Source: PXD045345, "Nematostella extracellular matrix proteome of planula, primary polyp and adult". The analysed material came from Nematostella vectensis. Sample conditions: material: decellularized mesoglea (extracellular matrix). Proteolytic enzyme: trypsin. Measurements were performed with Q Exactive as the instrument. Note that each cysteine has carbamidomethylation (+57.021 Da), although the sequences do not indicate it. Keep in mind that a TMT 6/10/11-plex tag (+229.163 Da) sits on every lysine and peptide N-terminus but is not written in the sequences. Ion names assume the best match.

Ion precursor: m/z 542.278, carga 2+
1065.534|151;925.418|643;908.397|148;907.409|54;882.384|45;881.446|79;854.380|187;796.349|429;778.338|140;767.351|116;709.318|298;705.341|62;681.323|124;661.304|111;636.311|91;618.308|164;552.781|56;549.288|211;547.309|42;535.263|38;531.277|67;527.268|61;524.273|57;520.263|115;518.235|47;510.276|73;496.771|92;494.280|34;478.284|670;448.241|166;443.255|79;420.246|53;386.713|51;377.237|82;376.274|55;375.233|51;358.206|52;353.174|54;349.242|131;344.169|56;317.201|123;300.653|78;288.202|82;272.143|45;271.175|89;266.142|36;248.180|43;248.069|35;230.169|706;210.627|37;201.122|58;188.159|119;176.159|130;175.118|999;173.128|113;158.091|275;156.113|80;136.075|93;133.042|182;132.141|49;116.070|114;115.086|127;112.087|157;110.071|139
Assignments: 175.118 (y1) | 230.169 (intact tag) | 796.349 (b5) | 709.318 (b4) | 158.091 (y1-NH3) | 549.288 (b3) | 133.042 (immonium C(cam)) | 448.241 (b2) | 112.087 (immonium R-NH3) | 778.338 (b5-H2O) | 681.323 (a4) | 317.201 (b1) | 767.351 (y6) | 636.311 (y5) | 271.175 (y2-NH3) | 288.202 (y2) | 531.277 (b3-H2O) | 420.246 (a2) | 358.206 (y3-NH3) | 375.233 (y3) | 518.235 (y4-NH3) | 535.263 (y4)
Shortlist:
* SMTCSLR [99%]
Formula: C40[13C]4H79N12[15N]O14S2 | Bond coverage: 6 of 6 | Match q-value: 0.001 | Protein: BIG2 domain-containing protein (NEMVEDRAFT_v1g243793, A7S9N9) | Protein positions: 1286-1292